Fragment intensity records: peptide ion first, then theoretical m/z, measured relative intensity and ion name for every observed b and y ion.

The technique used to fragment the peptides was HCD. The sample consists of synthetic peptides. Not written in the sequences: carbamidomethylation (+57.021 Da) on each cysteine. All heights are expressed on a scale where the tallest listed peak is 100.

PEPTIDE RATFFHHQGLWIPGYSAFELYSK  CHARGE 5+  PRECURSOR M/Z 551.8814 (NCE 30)
147.113	20	y1
234.145	26	y2
393.705	13	y6^2+
397.208	31	y3
449.228	9	b7^2+
461.235	14	b11^3+
498.930	11	b12^3+
510.292	33	y4
513.257	14	b8^2+
531.281	5	b13^3+
541.768	32	b9^2+
550.288	5	b14^3+
598.310	84	b10^2+
631.309	32	y11^2+
639.335	32	y5
691.349	100	b11^2+
747.891	80	b12^2+
760.389	15	b6
786.403	31	y6
824.928	18	b14^2+
857.440	12	y7
897.448	7	b7
944.472	13	y8
1164.557	8	y10

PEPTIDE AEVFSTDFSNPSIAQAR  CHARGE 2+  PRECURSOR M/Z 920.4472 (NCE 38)
175.119	22	y1
201.087	100	b2
246.156	9	y2
300.155	34	b3
374.215	10	y3
445.252	27	y4
534.256	2	b5
558.336	7	y5
645.368	5	y6
742.421	85	y7
856.464	22	y8
943.496	37	y9
1090.564	39	y10
1205.591	24	y11
1306.639	22	y12
1393.671	28	y13
1540.739	13	y14

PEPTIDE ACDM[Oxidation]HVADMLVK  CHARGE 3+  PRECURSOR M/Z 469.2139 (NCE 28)
147.113	46	y1
232.075	16	b2
246.181	19	y2
316.102	4	b5^2+
365.636	4	b6^2+
456.752	16	y8^2+
490.306	8	y4
530.270	29	y9^2+
587.783	65	y10^2+
605.333	6	y5
631.196	7	b5
667.799	100	y11^2+
676.370	48	y6
775.438	23	y7
912.497	6	y8
1047.369	7	b9

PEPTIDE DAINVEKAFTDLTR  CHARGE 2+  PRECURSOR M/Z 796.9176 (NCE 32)
175.119	16	y1
187.071	27	b2
276.167	6	y2
300.155	50	b3
389.251	49	y3
412.219	1	y7^2+
414.198	64	b4
476.267	11	y8^2+
504.278	10	y4
513.267	30	b5
540.788	7	y9^2+
590.322	12	y10^2+
605.325	22	y5
642.309	6	b6
647.344	53	y11^2+
703.886	28	y12^2+
739.404	19	y13^2+
752.394	53	y6
770.404	1	b7
823.431	100	y7
841.441	10	b8
951.526	58	y8
988.510	3	b9
1080.568	83	y9
1089.557	1	b10
1179.637	25	y10
1204.584	4	b11
1293.680	20	y11

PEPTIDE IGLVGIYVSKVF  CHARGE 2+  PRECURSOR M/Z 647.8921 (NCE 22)
166.086	51	y1
171.113	10	b2
265.155	46	y2
284.197	63	b3
383.265	56	b4
393.250	17	y3
428.252	1	y7^2+
440.287	30	b5
480.282	32	y4
506.297	6	y9^2+
515.818	40	b10^2+
553.371	72	b6
562.839	10	y10^2+
565.353	100	b11^2+
579.350	23	y5
591.350	2	y11^2+
716.434	14	b7
742.413	63	y6
815.503	16	b8
855.497	14	y7
902.535	9	b9
912.519	78	y8
1011.587	24	y9
1030.630	39	b10
1124.671	3	y10
1129.698	28	b11
1181.693	7	y11

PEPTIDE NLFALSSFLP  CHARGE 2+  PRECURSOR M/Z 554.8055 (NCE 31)
116.071	100	y1
228.134	14	b2
229.155	10	y2
375.203	15	b3
446.240	8	b4
733.388	4	b7
880.456	18	b8

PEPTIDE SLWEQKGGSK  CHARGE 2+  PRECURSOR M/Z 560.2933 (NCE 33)
147.113	11	y1
201.123	21	b2
234.145	7	y2
291.166	3	y3
348.188	23	y4
387.203	8	b3
460.235	57	y8^2+
476.283	23	y5
516.245	4	b4
516.777	9	y9^2+
604.341	32	y6
733.384	73	y7
886.442	2	b8
919.463	100	y8

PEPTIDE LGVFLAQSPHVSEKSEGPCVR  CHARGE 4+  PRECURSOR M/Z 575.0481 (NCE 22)
171.113	15	b2
175.119	1	y1
266.139	1	y4^2+
270.181	34	b3
402.687	1	y7^2+
417.250	14	b4
462.226	1	y12^3+
466.735	1	y8^2+
494.577	3	y13^3+
523.588	8	y14^3+
530.334	9	b5
531.256	1	y9^2+
566.274	15	y15^3+
570.633	1	b16^3+
588.292	3	y5
589.953	81	y16^3+
601.371	2	b6
624.306	1	y11^2+
627.648	71	y17^3+
676.670	100	y18^3+
692.836	1	y12^2+
709.693	11	y19^3+
717.335	1	y6
728.700	23	y20^3+
741.362	5	y13^2+
784.878	7	y14^2+
804.367	1	y7
848.907	5	y15^2+
884.426	12	y16^2+
932.462	1	y8
932.484	1	b18^2+
940.968	2	y17^2+
1014.502	1	y18^2+

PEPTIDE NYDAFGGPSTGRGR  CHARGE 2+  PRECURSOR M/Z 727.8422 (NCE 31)
175.119	11	y1
232.140	2	y2
278.114	12	b2
365.701	2	y7^2+
393.140	6	b3
422.723	2	y9^2+
464.178	8	b4
496.257	3	y10^2+
531.776	100	y11^2+
546.311	2	y5
589.289	8	y12^2+
611.246	2	b5
670.821	3	y13^2+
730.395	2	y7
787.417	2	y8
844.438	8	y9
991.507	5	y10
1177.571	2	y12

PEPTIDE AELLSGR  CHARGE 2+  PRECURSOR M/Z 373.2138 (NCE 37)
175.119	91	y1
201.087	34	b2
232.140	23	y2
314.171	16	b3
319.172	53	y3
432.257	100	y4

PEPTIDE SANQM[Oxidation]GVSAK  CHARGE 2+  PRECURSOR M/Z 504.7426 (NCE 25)
147.113	16	y1
159.076	34	b2
218.150	13	y2
273.119	8	b3
305.182	50	y3
368.687	6	y7^2+
401.178	11	b4
425.708	100	y8^2+
461.272	26	y5
548.213	4	b5
608.307	36	y6
704.303	7	b7
736.366	19	y7
850.409	38	y8